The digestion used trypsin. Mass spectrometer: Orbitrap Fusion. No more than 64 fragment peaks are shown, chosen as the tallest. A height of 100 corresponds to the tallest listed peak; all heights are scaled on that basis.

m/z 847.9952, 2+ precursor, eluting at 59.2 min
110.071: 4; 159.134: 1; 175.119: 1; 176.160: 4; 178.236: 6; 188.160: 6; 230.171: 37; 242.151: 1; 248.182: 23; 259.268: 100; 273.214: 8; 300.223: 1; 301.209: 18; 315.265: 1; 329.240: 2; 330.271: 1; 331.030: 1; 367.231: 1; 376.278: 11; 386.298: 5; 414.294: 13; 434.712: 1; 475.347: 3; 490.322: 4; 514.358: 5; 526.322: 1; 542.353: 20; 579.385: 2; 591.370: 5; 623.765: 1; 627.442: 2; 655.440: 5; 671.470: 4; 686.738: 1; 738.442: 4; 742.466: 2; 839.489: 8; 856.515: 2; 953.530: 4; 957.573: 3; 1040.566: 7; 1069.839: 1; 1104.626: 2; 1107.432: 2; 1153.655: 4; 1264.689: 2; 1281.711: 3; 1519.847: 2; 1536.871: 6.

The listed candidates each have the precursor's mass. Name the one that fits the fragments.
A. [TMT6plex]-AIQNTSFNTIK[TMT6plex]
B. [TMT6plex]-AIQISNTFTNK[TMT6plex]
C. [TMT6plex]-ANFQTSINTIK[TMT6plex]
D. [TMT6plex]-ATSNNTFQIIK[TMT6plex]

B, i.e. [TMT6plex]-AIQISNTFTNK[TMT6plex]. Matched fragment ions of the b and y series: 6 for A, 17 for B, 2 for C and 2 for D.

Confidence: near certain, 99%
Assignments: {"cleaved tag": 230.171, "b3": 542.353, "b1": 301.209, "b2": 414.294, "y1": 376.278, "a1": 273.214, "y5": 839.489, "y7": 1040.566, "y3": 591.370, "a2": 386.298, "b4": 655.440, "a3": 514.358, "y4": 738.442, "y6": 953.530, "y8": 1153.655, "y2": 490.322, "b7": 957.573, "y9": 1281.711, "b5": 742.466, "a4": 627.442, "b8": 1104.626, "b6": 856.515, "y9-NH3": 1264.689}